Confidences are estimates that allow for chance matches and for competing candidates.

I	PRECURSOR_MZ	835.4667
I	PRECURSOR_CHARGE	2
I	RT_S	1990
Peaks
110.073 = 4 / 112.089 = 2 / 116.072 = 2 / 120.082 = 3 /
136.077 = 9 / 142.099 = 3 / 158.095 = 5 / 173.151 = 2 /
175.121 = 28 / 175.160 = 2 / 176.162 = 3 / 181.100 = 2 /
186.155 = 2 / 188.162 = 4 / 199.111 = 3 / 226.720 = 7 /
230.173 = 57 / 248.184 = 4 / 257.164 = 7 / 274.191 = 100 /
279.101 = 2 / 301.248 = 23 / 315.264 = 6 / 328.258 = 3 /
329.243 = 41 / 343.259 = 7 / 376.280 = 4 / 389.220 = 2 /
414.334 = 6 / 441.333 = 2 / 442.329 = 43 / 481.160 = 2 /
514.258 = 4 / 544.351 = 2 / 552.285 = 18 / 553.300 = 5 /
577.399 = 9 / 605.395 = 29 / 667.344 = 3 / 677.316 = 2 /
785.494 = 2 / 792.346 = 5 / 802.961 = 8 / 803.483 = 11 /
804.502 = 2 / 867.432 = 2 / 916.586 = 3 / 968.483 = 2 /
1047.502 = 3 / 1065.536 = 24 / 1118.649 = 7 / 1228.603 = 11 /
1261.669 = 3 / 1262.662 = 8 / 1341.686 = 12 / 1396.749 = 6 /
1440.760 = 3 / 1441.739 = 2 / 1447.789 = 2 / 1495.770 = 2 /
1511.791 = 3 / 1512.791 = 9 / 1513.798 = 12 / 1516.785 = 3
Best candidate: (+229.16)-VLYPTLSDYDVR
Est. probability: 0.99
Next best: none in contention
Mods: a TMT 6/10/11-plex tag on the N-terminus; Calculated monoisotopic mass: 1668.8926 Da; Precursor mass error: +15.7 ppm; Cleavages seen: 10 of 11; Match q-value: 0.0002; Observed mass: 1668.919 Da
Peak labels: 175.121 y1 +R, 274.191 y2 +V, 389.220 y3 +D, 552.285 y4 +Y, 867.432 y7 +LSD, 968.483 y8 +T, 1065.536 y9 +P, 1228.603 y10 +Y, 1341.686 y11 +L, 329.243 b1 +(+229.16)-V, 442.329 b2 +L, 605.395 b3 +Y, 916.586 b6 +PTL, 1118.649 b8 +SD, 1396.749 b10 +YD, 158.095 y1-NH3, 257.164 y2-NH3, 785.494 b5-H2O, 301.248 a1, 414.334 a2, 577.399 a3, 181.100 PT-H2O internal, 199.111 PT internal, 279.101 DY internal, 481.160 SDYD internal, 514.258 PTLSD internal, 677.316 PTLSDY internal, 112.089 R-NH3 immonium, 136.077 Y immonium, 230.173 whole tag

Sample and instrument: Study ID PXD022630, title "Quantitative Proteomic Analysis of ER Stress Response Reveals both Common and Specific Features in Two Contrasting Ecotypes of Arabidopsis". In terms of species, the sample is from Arabidopsis thaliana. The sample: material: whole seedlings. The proteins underwent trypsin digestion. MS2 spectra: HCD, acquired on Q Exactive.